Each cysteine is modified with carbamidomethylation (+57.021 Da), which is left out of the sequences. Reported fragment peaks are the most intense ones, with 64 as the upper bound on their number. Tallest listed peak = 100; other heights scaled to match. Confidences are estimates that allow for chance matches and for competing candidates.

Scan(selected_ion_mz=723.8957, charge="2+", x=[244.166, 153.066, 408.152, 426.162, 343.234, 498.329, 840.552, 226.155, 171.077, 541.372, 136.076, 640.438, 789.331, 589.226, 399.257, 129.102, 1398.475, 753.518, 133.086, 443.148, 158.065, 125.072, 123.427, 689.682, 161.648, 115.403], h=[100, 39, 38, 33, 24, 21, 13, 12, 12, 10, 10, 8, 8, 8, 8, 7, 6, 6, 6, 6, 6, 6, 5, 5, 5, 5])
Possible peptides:
- [Gln->pyro-Glu]-QSGSTYSLVVVVPK, good
Modifications: cyclisation to pyroglutamate on the N-terminus; Mass error: +0.2 ppm; Matched intensity: 64%; Bonds covered: 6 of 13; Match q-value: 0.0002; Protein's organism: Verticillium dahliae; Observed mass: 1445.777 Da; Residues the ladder does not order: Q1-Y6, P13-K14
Explained peaks: 129.102 -> y1-18; 136.076 -> Imm-Y; 171.077 -> a2; 226.155 -> y2-18; 244.166 -> y2; 343.234 -> y3; 399.257 -> int SLVV; 426.162 -> b5-18; 541.372 -> y5; 589.226 -> b6-18; 640.438 -> y6; 753.518 -> y7; 789.331 -> b8-18; 840.552 -> y8

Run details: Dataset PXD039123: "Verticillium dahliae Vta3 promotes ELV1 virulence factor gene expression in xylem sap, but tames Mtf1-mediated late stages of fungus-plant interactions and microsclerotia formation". Species: Verticillium dahliae JR2. The sample: strain: JR2; material: mycelium; medium: potato dextrose medium; time: 5 days growth; extract: GFP-Trap pull-down eluate. Digest: trypsin. The instrument in this experiment was Q Exactive HF. Processing: isotope clusters collapsed and converted to charge 1; other peaks left as measured.